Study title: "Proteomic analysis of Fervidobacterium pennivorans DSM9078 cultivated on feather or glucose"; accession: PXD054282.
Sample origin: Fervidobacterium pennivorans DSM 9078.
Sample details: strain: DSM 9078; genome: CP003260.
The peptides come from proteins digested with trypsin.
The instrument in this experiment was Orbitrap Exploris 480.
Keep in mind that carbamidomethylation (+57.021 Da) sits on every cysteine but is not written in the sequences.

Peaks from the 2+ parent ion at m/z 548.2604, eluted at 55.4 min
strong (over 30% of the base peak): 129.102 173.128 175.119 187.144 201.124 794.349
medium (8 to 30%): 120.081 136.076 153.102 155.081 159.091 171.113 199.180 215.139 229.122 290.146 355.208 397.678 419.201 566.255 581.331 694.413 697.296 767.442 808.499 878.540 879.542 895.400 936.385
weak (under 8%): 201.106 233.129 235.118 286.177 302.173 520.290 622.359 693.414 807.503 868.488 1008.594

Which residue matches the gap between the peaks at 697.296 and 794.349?
Gap of 97.053 observed, consistent with residue mass 97.053 for proline (P).

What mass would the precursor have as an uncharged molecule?
Result 1094.506 Da; calc: (m/z − 1.00728) × 2.

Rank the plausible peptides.
- SLTPMFEDR (very high)

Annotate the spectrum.
120.081: immonium F; 173.128: a(2); 175.119: y(1); 187.144: internal-LT-CO; 201.124: b(2); 215.139: internal-LT; 290.146: y(2); 302.173: b(3); 397.678: y(6)²⁺; 566.255: y(4); 697.296: y(5); 794.349: y(6); 895.400: y(7)

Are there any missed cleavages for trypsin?
It has none.

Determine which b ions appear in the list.
b2 and b3.